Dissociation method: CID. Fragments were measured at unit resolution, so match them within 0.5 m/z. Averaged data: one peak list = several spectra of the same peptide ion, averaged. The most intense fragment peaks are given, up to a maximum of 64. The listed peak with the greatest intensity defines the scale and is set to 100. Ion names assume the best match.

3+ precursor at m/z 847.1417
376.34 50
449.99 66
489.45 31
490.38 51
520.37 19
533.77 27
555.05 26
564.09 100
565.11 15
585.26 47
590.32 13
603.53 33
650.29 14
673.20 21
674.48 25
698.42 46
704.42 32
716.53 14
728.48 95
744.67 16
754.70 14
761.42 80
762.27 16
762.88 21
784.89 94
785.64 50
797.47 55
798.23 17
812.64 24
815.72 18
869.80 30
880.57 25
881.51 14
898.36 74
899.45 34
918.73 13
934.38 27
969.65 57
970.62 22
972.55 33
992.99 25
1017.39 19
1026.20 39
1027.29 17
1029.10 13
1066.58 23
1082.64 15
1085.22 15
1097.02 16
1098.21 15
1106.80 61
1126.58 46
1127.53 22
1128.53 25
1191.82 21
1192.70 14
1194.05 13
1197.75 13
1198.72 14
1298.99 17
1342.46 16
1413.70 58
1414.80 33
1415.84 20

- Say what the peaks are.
  y1 (376.34); y2 (489.45); y3 (590.32); y4 (704.42); y5 (761.42); y6 (898.36); y8 (1126.58); y10 (1342.46); y11^2+ (728.48); b4 (585.26); b5 (698.42); b6 (797.47); b9 (1197.75); b10^2+ (650.29); b11 (1413.70); b15^2+ (918.73); b17^2+ (1026.20); b18^2+ (1082.64); b8-H2O (1066.58); y6^2+ or b7^2+ (449.99); b13-H2O^2+ or y12-H2O^2+ (812.64); b7-H2O or y6-H2O (880.57); y5 iso1 (762.27); y6 iso1 (899.45); y8 iso1 (1127.53); b11 iso1 (1414.80)

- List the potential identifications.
  1. (tmt)-NAGLIVTWITDPMHGNTIK(tmt) 99%

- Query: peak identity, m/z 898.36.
  The m/z 898.36 peak is y6, meaning the last 6 residues (HGNTIK), charge 1+.

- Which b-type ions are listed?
  b4, b5, b6, b9, b10, b11, b15, b17 and b18.